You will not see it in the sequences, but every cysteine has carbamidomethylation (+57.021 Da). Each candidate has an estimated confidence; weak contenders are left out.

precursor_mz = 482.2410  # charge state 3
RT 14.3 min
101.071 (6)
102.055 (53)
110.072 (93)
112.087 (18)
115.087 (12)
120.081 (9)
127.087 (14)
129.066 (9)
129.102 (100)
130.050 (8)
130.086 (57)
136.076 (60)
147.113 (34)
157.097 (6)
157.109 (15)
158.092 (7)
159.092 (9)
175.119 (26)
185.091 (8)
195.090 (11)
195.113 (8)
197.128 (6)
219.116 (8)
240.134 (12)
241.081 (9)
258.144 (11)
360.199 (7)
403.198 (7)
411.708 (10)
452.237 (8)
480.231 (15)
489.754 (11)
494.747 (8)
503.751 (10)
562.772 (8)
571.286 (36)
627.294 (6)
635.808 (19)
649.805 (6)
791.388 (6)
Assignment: RHGEWRPSYEK 90%
Precursor error: +0.3 ppm
Share of listed intensity explained: 67%
Bonds covered: 4 of 10
Precursor neutral mass: 1443.701 Da
Marked peaks: 102.06 [imm. E], 110.07 [imm. H], 112.09 [imm. R-NH3], 129.10 [y1-H2O], 130.09 [y1-NH3], 136.08 [imm. Y], 147.11 [y1], 157.10 [int(PS-CO)], 159.09 [imm. W], 185.09 [int(PS)], 258.14 [y2-H2O], 403.20 [b6-NH3^2], 411.71 [b6^2], 452.24 [a4], 480.23 [b4], 494.75 [b8-H2O^2], 503.75 [b8^2], 649.81 [b10^2]

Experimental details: The proteins underwent trypsin digestion. Fragmentation technique: HCD.